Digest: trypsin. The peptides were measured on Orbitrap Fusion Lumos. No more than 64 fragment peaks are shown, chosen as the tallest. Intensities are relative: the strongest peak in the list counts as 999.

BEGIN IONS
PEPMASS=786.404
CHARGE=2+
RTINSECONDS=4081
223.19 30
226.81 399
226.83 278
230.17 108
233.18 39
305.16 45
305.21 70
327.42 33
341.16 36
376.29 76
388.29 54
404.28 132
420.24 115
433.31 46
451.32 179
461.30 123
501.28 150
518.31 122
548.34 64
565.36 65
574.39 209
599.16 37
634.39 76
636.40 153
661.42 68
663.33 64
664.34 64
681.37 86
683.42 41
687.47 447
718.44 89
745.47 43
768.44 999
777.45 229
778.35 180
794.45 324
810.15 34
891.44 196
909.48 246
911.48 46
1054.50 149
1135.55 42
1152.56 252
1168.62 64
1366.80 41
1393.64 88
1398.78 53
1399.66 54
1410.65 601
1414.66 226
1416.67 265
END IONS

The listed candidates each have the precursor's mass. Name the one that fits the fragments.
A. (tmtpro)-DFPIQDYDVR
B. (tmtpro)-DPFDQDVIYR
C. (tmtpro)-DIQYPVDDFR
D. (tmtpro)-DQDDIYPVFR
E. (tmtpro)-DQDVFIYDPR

D = (tmtpro)-DQDDIYPVFR. Ion types: b and y; matched: 3 for A, 2 for B, 2 for C, 10 for D and 4 for E.

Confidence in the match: confident
Peaks accounted for: y2-NH3 = 305.16, whole tag = 305.21, b1 = 420.24, y4-NH3 = 501.28, y4 = 518.31, b3 = 663.33, y5-NH3 = 664.34, y5 = 681.37, b4 = 778.35, y6 = 794.45, b5 = 891.44, y7 = 909.48, b6 = 1054.50, y9-NH3 = 1135.55, y9 = 1152.56